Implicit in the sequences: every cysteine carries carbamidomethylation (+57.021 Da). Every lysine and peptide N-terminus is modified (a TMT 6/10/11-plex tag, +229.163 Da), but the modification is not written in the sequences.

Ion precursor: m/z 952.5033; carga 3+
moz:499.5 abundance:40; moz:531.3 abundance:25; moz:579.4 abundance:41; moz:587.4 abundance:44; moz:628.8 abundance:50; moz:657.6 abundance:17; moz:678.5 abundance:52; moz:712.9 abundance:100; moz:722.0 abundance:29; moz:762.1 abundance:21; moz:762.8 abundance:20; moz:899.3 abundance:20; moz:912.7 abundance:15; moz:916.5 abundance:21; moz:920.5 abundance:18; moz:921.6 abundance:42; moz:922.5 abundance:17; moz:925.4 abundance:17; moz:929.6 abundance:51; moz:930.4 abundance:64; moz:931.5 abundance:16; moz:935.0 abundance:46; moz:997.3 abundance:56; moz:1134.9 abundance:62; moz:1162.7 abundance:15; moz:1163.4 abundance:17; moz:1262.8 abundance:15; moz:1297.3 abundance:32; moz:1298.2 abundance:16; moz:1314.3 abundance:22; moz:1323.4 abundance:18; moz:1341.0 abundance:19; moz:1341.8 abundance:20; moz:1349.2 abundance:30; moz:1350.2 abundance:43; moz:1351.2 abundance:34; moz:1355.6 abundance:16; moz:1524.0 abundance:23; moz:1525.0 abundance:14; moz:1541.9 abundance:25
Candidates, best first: {"KPVVDCVVSVPCFYTDAERR": "99%"}
Modified residues: only the fixed ones
Elemental formula: C120[13C]8H205N31[15N]2O36S2
Calculated monoisotopic mass: 2854.4876 Da
Mass error: +0.2 ppm
Intensity explained: 40%
Bonds covered: 8 of 19
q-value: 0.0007
Organism: Homo sapiens
Observed mass: 2854.488 Da
Order taken from the database: P2-D5, P11-D16, A17-R20
Fragment matches: 531.3 y4, 657.6 y10 2+, 930.4 y15 2+, 1134.9 y19 2+, 587.4 b1, 499.5 b5 2+, 579.4 b6 2+, 628.8 b7 2+, 678.5 b8 2+, 722.0 b9 2+, 1541.9 b10, 1163.4 b16 2+, 1524.0 b10-H2O, 1525.0 b10-H2O isotope

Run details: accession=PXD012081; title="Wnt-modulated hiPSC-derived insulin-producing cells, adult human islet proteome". Sample organism: Homo sapiens. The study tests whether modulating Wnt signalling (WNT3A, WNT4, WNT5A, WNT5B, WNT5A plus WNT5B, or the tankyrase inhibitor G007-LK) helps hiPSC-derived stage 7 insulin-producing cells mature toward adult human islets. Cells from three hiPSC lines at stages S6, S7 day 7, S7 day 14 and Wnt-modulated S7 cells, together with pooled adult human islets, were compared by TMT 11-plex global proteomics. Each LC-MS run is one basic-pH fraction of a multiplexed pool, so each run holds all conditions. Protease used: trypsin. Tandem mass spectra were obtained on Orbitrap Fusion by means of CID fragmentation. MS2 resolution: low (0.5 m/z tolerance).